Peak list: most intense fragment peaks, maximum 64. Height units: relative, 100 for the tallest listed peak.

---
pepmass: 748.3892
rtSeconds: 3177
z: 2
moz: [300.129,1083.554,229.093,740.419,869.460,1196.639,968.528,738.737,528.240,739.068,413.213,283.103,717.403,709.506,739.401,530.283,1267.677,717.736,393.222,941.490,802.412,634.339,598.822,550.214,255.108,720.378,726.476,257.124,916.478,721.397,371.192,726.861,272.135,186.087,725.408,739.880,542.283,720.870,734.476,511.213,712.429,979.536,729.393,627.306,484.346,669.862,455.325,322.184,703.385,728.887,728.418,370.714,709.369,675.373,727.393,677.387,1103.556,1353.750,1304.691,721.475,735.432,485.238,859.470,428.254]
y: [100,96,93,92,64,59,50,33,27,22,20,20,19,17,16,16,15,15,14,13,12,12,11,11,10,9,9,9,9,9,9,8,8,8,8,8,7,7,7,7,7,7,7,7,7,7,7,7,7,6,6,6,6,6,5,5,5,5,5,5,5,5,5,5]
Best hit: [Carbamyl]-NAALDVEPIHAFR (0.90)
Formula: C66H102N20O20
Error: +4.0 ppm
Bonds covered: 10 of 12
Protein: Striatin-4 (STRN4, Q9NRL3)
Taxon: Homo sapiens
Measured neutral mass: 1494.764 Da
Order taken from the database: P8-I9, F12-R13
Peak labels: 229.093 is b2, 272.135 is a3, 283.103 is b3-NH3, 300.129 is b3, 322.184 is y2, 370.714 is y6^2, 371.192 is internal AALD, 393.222 is y3, 413.213 is b4, 511.213 is b5-NH3, 528.240 is b5, 530.283 is y4, 542.283 is y9^2, 598.822 is y10^2, 627.306 is b6, 634.339 is y11^2, 669.862 is y12^2, 740.419 is y6, 869.460 is y7, 968.528 is y8, 1083.554 is y9, 1196.639 is y10, 1267.677 is y11

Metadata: Sample species: Homo sapiens. Enzymatic digestion was performed using trypsin. MS2 fragmentation method: HCD.